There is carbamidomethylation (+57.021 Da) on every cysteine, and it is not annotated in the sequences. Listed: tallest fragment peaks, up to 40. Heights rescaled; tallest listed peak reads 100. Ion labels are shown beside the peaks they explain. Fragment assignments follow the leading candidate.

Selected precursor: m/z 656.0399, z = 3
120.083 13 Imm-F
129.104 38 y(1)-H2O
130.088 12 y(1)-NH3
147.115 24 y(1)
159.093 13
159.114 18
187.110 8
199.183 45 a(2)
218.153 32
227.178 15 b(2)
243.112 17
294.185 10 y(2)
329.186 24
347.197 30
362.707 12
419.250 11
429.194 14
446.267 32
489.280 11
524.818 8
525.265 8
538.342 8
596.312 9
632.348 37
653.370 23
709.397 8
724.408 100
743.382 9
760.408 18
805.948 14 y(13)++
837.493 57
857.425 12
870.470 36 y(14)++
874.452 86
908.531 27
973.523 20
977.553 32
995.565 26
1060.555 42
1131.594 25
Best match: LIEFLARPENQLTFFK
Confidence: good, 90%
Monoisotopic mass: 1965.0724 Da
Intensity explained: 21%
Cleavages seen: 4 of 15
Protein match: Sugar ABC transporter substrate-binding protein (RAK27_03945, A0AAW9K2Y7)
Taxon: Carnobacterium maltaromaticum

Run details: Protease used: trypsin. How were the spectra acquired? On Q Exactive HF-X, using HCD.